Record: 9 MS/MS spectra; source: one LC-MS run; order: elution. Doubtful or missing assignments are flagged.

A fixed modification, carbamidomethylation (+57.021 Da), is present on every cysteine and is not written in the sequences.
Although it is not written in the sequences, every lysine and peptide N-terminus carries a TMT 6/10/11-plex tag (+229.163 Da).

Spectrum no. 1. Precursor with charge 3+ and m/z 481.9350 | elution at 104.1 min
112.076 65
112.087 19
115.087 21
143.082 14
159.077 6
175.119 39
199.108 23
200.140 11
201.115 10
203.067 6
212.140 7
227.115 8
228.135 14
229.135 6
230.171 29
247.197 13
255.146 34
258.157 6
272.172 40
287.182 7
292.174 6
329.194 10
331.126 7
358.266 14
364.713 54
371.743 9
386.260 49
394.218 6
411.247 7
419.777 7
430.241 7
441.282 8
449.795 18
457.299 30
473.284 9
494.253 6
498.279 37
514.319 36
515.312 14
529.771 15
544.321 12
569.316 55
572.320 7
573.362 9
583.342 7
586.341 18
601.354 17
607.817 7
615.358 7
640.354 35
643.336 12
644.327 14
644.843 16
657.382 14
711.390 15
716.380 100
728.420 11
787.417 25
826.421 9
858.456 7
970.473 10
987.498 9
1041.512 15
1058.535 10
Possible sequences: no confident match

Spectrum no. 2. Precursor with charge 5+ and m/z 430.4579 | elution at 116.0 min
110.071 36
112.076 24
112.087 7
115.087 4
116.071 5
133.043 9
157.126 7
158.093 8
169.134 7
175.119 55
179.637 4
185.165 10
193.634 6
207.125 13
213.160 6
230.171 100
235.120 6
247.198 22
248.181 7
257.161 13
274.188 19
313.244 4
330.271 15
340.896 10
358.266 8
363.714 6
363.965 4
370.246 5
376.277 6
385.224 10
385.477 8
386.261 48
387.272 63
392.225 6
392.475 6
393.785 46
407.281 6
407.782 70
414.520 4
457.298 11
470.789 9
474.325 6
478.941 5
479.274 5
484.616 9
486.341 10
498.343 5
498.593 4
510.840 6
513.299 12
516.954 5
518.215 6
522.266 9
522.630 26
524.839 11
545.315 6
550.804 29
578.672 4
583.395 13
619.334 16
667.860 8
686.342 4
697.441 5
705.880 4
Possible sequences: no confident match

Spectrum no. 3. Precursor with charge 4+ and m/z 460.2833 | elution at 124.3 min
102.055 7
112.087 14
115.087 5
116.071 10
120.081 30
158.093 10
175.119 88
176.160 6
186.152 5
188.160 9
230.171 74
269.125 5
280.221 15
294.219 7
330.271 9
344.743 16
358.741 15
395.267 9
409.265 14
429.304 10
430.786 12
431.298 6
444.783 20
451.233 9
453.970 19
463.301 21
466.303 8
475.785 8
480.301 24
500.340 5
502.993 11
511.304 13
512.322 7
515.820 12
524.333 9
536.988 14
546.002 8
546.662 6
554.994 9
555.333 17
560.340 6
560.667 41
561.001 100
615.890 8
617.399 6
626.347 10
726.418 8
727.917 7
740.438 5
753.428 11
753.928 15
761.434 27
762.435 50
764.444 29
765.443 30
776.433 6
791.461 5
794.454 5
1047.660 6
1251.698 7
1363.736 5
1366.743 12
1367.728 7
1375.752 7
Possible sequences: none found

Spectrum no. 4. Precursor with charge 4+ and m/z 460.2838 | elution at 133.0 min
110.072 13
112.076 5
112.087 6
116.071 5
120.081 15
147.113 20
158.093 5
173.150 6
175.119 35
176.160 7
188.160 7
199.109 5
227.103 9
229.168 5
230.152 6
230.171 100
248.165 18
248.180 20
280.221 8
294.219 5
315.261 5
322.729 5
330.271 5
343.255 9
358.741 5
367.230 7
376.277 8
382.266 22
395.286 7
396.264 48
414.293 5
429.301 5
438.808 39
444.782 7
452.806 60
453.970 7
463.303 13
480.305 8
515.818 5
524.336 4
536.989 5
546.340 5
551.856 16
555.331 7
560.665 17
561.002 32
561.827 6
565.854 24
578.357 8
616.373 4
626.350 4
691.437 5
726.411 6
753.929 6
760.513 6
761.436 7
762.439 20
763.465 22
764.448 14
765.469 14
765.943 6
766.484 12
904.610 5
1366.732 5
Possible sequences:
  KEEQVFRSK - moderate
Matched peaks:
110.072 13 ?
112.076 5 ?
112.087 6 immonium R-NH3
116.071 5 ?
120.081 15 immonium F
147.113 20 ?
158.093 5 ?
173.150 6 ?
175.119 35 ?
176.160 7 ?
188.160 7 ?
199.109 5 ?
227.103 9 ?
229.168 5 ?
230.152 6 ?
230.171 100 intact tag
248.165 18 ?
248.180 20 ?
280.221 8 ?
294.219 5 b_1²⁺
315.261 5 ?
322.729 5 ?
330.271 5 ?
343.255 9 ?
358.741 5 b_2²⁺
367.230 7 ?
376.277 8 y_1
382.266 22 ?
395.286 7 ?
396.264 48 ?
414.293 5 ?
429.301 5 ?
438.808 39 ?
444.782 7 ?
452.806 60 ?
453.970 7 ?
463.303 13 y_2
480.305 8 ?
515.818 5 ?
524.336 4 ?
536.989 5 ?
546.340 5 ?
551.856 16 ?
555.331 7 ?
560.665 17 ?
561.002 32 ?
561.827 6 y_7²⁺
565.854 24 ?
578.357 8 ?
616.373 4 ?
626.350 4 y_8²⁺
691.437 5 ?
726.411 6 ?
753.929 6 ?
760.513 6 ?
761.436 7 ?
762.439 20 ?
763.465 22 ?
764.448 14 ?
765.469 14 ?
765.943 6 ?
766.484 12 y_4
904.610 5 ?
1366.732 5 ?

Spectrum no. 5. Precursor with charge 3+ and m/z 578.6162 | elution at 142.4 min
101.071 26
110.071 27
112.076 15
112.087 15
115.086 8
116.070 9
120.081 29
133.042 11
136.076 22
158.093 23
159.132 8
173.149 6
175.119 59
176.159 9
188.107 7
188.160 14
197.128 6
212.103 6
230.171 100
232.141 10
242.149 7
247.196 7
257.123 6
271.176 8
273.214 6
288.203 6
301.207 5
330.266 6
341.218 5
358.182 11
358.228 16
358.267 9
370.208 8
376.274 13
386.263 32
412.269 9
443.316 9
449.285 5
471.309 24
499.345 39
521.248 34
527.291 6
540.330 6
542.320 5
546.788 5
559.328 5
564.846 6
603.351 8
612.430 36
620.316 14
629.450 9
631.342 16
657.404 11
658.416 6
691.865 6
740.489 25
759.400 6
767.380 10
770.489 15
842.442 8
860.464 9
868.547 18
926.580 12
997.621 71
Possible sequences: unknown

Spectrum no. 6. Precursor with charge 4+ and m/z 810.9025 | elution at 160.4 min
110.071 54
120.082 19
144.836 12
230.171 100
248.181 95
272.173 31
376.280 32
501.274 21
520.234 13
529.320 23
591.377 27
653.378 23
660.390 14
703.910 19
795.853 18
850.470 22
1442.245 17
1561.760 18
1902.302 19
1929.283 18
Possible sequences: no confident match

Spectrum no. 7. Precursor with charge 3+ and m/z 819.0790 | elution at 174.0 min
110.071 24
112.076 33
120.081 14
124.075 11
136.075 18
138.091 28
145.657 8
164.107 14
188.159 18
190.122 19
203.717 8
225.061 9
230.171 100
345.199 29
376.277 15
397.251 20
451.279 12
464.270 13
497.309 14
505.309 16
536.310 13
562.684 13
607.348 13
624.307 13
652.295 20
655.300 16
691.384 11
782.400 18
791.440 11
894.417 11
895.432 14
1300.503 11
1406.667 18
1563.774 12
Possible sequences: none found

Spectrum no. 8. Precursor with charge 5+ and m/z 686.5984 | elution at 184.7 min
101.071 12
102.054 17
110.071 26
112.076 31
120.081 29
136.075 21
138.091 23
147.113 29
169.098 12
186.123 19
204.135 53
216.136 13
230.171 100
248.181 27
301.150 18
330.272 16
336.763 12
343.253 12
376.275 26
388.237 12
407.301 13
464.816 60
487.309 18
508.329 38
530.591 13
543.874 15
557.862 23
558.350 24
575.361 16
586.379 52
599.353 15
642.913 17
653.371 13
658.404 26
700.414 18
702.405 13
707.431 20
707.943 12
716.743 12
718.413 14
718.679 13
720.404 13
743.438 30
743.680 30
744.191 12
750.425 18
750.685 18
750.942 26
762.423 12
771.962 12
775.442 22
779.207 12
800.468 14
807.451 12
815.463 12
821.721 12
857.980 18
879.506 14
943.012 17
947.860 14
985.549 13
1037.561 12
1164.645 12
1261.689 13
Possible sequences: no confident match

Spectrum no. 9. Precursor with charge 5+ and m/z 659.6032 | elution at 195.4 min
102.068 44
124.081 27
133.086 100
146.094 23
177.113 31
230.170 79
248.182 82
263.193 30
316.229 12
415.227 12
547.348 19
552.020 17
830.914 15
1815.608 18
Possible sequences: unidentified

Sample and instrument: Material from Mus musculus was analysed. The study asks how a stem-loop in the 5' UTR of mouse Hoxa9 mRNA recruits ribosomes through rRNA expansion segment ES9S. RNA-protein complexes were pulled down with 4xS1m-aptamer fusion RNAs (Hoxa9 elements P3 and P4 in C3H/10T1/2 cell lysate; Hoxa9 IRES180 and an unrelated viral IRES in E11.5 embryo lysate) against an aptamer-only control, and quantified by TMT 6plex. The sample: strain: C3H/10T1/2; material: cell lysate; extract: 4xS1m aptamer RNA pulldown, RNase A eluate. enzyme=trypsin. The peptide ions were fragmented by HCD; the mass spectrometer was LTQ Orbitrap Elite.